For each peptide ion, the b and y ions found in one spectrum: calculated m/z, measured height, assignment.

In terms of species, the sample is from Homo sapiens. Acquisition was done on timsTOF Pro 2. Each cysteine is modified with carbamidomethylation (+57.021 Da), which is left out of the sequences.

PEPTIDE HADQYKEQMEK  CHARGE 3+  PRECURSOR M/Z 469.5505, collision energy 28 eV
209.103  3027 (b2);
324.130  5000 (b3);
407.196  3156 (y3);
436.698  3420 (b7^2);
452.189  9867 (b4);
535.254  1316 (y4);
566.248  6054 (b9^2);
615.252  8813 (b5);
635.293  9999 (y10^2);
664.297  3816 (y5);
872.390  1448 (b7);
1131.489  3288 (b9)

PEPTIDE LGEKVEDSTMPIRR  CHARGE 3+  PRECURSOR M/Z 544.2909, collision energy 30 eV
271.182  4465 (y4^2);
328.684  2837 (b6^2);
336.702  2232 (y5^2);
428.250  558 (b4);
430.742  6742 (y7^2);
480.238  2837 (b9^2);
488.256  4372 (y8^2);
527.319  3115 (b5);
541.357  2325 (y4);
552.777  9999 (y9^2);
602.311  8188 (y10^2);
666.359  8046 (y11^2);
672.397  976 (y5);
730.880  2232 (y12^2);
759.391  3720 (y13^2);
771.388  651 (b7);
858.420  2837 (b8);
860.477  3022 (y7);
975.504  2047 (y8);
1090.509  1675 (b10)

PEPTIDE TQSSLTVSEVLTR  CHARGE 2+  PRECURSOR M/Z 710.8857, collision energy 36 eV
230.114  8774 (b2);
276.167  7958 (y2);
389.251  9794 (y3);
517.262  2041 (b5);
617.362  2245 (y5);
704.394  9999 (y6);
717.378  9589 (b7);
803.462  4082 (y7);
904.510  9999 (y8);
1017.594  2245 (y9);
1104.626  2041 (y10);
1191.658  7548 (y11)

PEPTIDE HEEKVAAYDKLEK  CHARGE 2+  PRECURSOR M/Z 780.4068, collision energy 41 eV
267.109  4707 (b2);
389.239  4558 (y3);
396.151  3530 (b3);
517.334  1911 (y4);
524.246  6762 (b4);
623.315  9999 (b5);
632.361  3823 (y5);
694.352  3676 (b6);
765.389  1911 (b7);
795.425  3381 (y6);
866.462  3381 (y7);
928.452  1617 (b8);
937.499  8085 (y8);
1036.567  7646 (y9);
1043.479  1765 (b9);
1164.662  1617 (y10);
1171.574  8236 (b10);
1293.705  1617 (y11)

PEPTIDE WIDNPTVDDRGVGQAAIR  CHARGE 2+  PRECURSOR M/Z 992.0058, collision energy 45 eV
529.241  4067 (b4);
771.447  1694 (y8);
826.409  2033 (b7);
927.548  1864 (y9);
941.436  4067 (b8);
1042.575  9999 (y10);
1212.564  3559 (b10)

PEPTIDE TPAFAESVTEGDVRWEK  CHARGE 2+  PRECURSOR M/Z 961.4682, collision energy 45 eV
199.108  4304 (b2);
270.145  4436 (b3);
417.213  5629 (b4);
462.235  4504 (y3);
488.250  4238 (b5);
617.293  6288 (b6);
618.336  4570 (y4);
704.325  662 (b7);
717.404  9999 (y5);
803.393  8871 (b8);
832.431  1722 (y6);
889.453  3840 (y7);
904.441  662 (b9);
1018.495  5165 (y8);
1033.484  4106 (b10);
1090.505  1589 (b11);
1119.543  3244 (y9);
1205.532  4702 (b12);
1218.611  1655 (y10);
1305.643  2780 (y11);
1434.686  5561 (y12);
1460.702  1655 (b14);
1505.723  3642 (y13)

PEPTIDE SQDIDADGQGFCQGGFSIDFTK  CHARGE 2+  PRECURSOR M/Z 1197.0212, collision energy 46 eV
248.160  7797 (y2);
331.125  8813 (b3);
395.229  3728 (y3);
444.209  3728 (b4);
510.256  9999 (y4);
623.340  1864 (y5);
630.273  7963 (b6);
710.372  2033 (y6);
745.300  1864 (b7);
802.321  3559 (b8);
914.462  3559 (y8);
930.380  8476 (b9);
971.483  3728 (y9);
1099.542  7118 (y10);
1259.573  1864 (y11);
1406.641  1694 (y12);
1422.559  1694 (b13);
1463.662  3899 (y13);
1648.742  5590 (y15)

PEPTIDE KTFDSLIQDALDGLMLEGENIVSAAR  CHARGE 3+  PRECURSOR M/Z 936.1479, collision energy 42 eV
404.225  3913 (y4);
503.294  9999 (y5);
579.809  797 (y11^2);
674.343  3044 (b12^2);
692.361  5219 (b6);
702.854  3913 (b13^2);
730.421  3332 (y7);
759.396  797 (b14^2);
859.463  3261 (y8);
916.485  2898 (y9);
974.490  2391 (b18^2);
1045.527  724 (y10);
1048.531  4782 (b9);
1119.568  1957 (b10);
1158.611  3115 (y11);
1289.652  1739 (y12)

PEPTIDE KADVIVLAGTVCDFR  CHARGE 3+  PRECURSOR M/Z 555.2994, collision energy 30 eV
322.187  1235 (y2);
405.758  1357 (b8^2);
414.235  7900 (b4);
527.319  2715 (b5);
597.245  2964 (y4);
626.387  7406 (b6);
696.313  9999 (y5);
739.471  2839 (b7);
797.361  6420 (y6);
854.383  1235 (y7);
925.420  7284 (y8);
1038.504  5307 (y9)